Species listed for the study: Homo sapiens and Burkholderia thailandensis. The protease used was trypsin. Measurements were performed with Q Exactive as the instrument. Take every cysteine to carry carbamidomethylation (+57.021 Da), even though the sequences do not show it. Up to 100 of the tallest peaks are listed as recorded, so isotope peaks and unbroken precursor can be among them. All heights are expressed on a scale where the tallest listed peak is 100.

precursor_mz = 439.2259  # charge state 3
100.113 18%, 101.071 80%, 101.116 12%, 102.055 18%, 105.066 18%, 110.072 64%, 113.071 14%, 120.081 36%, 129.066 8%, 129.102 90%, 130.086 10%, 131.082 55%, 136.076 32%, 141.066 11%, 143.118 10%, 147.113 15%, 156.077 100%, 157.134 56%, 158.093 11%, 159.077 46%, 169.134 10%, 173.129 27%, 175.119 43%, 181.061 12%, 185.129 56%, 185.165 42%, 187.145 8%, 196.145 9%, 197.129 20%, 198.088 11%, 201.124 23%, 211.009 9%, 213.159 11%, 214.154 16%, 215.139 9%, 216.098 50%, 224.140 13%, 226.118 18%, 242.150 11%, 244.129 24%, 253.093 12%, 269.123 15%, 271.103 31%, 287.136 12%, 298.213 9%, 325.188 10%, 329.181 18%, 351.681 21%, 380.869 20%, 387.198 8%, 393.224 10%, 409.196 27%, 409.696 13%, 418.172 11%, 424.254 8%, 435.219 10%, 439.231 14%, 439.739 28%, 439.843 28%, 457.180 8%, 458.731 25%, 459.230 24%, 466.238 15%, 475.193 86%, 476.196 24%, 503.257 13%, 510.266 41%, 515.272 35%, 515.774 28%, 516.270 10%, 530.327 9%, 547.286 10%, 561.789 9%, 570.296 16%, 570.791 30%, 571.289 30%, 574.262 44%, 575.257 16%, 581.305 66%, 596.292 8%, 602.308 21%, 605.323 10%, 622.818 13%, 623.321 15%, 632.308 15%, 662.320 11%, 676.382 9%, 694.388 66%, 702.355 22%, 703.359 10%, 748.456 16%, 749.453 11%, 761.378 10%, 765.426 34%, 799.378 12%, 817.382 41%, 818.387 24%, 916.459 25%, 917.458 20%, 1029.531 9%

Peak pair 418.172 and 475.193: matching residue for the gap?
Measured gap 57.021 versus residue mass 57.021: a match to glycine (G).

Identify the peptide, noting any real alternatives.
ASQLVDKVGFDH (prob. 0.99)

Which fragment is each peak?
156.077 = y1, 271.103 = y2, 418.172 = y3, 475.193 = y4, 574.262 = y5, 702.355 = y6, 351.681 = y6^2, 817.382 = y7, 409.196 = y7^2, 916.459 = y8, 458.731 = y8^2, 1029.531 = y9, 515.272 = y9^2, 622.818 = y11^2, 159.077 = b2, 287.136 = b3, 253.093 = y2-18, 457.180 = y4-18, 799.378 = y7-18, 570.296 = y10-18^2, 570.791 = y10-17^2, 141.066 = b2-18, 269.123 = b3-18, 131.082 = a2, 329.181 = int(SQL), 101.071 = imm(Q), 110.072 = imm(H), 120.081 = imm(F), 409.696 = y7^2 isotope, 459.230 = y8^2 isotope, 476.196 = y4 isotope, 515.774 = y9^2 isotope, 571.289 = y10-17^2 isotope, 623.321 = y11^2 isotope, 703.359 = y6 isotope, 818.387 = y7 isotope, 917.458 = y8 isotope